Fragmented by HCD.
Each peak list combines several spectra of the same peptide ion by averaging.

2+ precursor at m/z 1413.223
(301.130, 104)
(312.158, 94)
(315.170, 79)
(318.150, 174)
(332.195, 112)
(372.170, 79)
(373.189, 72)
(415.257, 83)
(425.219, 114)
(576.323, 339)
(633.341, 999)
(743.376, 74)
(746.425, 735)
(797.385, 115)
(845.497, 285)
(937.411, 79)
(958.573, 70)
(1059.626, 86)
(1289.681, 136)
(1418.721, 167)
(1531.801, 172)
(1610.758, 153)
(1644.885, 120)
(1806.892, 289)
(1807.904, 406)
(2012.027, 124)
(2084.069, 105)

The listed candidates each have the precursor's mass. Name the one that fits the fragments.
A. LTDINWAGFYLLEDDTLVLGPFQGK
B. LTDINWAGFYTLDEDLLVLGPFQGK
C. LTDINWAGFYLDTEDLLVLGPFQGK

LTDINWAGFYLLEDDTLVLGPFQGK, candidate A. Matched b and y ion counts: 13 for A, 10 for B and 11 for C.

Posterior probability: 0.99
Peaks accounted for: y_3 (332.20); y_5 (576.32); y_6 (633.34); y_7 (746.43); y_8 (845.50); y_9 (958.57); y_10 (1059.63); y_12 (1289.68); y_13 (1418.72); y_14 (1531.80); y_15 (1644.89); y_18 (2012.03); b_6 (743.38); y_3-NH3 (315.17); b_3-H2O (312.16); b_7-NH3 (797.39); internal NW (301.13); internal NWA (372.17); internal PFQ (373.19)